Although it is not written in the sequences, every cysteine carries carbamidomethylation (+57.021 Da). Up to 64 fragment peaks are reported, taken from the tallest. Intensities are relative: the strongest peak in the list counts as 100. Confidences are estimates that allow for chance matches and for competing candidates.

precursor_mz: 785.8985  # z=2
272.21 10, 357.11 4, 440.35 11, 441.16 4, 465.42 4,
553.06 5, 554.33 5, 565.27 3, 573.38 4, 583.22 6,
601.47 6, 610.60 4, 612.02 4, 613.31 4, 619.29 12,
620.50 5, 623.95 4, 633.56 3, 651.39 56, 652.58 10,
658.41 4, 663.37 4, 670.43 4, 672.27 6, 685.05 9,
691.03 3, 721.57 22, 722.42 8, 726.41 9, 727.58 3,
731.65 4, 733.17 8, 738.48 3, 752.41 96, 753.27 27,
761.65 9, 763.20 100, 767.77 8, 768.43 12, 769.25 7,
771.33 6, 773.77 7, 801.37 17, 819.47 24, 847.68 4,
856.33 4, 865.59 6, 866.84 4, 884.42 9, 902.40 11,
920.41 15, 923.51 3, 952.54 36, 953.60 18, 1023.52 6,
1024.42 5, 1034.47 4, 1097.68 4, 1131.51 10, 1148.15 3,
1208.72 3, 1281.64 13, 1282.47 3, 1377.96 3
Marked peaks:
272.21: y2 +PR
440.35: y4 +PA
554.33: y5 +N
651.39: y6 +P
752.41: y7 +T
865.59: y8 +I
952.54: y9 +S
1023.52: y10 +A
1208.72: y12 +GQ
619.29: b7
819.47: b9 +SI
920.41: b10 +T
1131.51: b12 +PN
726.41: y15-H2O(2+)
801.37: b9-H2O
902.40: b10-H2O
1281.64: b14-H2O
441.16: y4+i
652.58: y6+i
753.27: y7+i
953.60: y9+i
1282.47: b14-H2O+i
ID: TSSSGQASITPNPAPR
Confidence: 99%
Mods: none | Chemical formula: C64H107N21O25 | Precursor mass error: +4.9 ppm | Share of listed intensity explained: 55% | Cleavages seen: 9 of 15 | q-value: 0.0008 | Protein's organism: Trypanosoma brucei

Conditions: The sample derives from Trypanosoma brucei. Conditions of this sample: material: cell lysate; treatment: affinity pull-down with TbUMSBP2 bait; extract: high-salt eluate, SDS-PAGE gel band, tryptic digest. Proteolysis: trypsin. Measured on LTQ Orbitrap (CID). The fragment scans are low resolution (about ±0.5 m/z).